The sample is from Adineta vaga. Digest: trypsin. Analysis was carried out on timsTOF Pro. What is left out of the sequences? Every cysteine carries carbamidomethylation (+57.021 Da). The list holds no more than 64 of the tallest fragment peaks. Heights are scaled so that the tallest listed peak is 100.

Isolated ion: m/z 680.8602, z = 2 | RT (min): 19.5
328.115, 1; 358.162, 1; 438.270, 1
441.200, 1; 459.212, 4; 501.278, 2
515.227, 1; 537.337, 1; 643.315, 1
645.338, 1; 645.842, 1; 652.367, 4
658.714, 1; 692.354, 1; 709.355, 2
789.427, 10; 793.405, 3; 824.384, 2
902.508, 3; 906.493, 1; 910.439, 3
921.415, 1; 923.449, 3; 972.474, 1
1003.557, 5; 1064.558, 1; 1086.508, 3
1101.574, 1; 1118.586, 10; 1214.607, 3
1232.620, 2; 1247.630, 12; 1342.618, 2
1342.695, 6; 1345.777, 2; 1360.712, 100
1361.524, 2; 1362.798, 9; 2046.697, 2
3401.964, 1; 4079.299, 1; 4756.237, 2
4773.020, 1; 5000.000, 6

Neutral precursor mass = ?
1359.706 Da [(m/z − 1.00728) × 2].

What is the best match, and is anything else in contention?
IEDTVHEVYKK (very strong, 99%)

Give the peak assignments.
b3 = 358.162, y3 = 438.270, b4-H2O = 441.200, b4 = 459.212, y4 = 537.337, b7 = 824.384, y7 = 902.508, b8 = 923.449, y8 = 1003.557, b9 = 1086.508, y9-NH3 = 1101.574, y9 = 1118.586, b10 = 1214.607, y10 = 1247.630, precursor = 1360.712

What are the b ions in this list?
b3, b4, b7, b8, b9 and b10.

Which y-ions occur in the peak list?
y3, y4, y7, y8, y9 and y10.

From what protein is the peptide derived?
TMEM205-like domain-containing protein (VCS650_LOCUS20448, A0A814PL41, Adineta steineri), residues 8 to 18 (shared; other genes: 3).

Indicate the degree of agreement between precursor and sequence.
Calculation gives m/z 680.8590, hence an error of +1.8 ppm.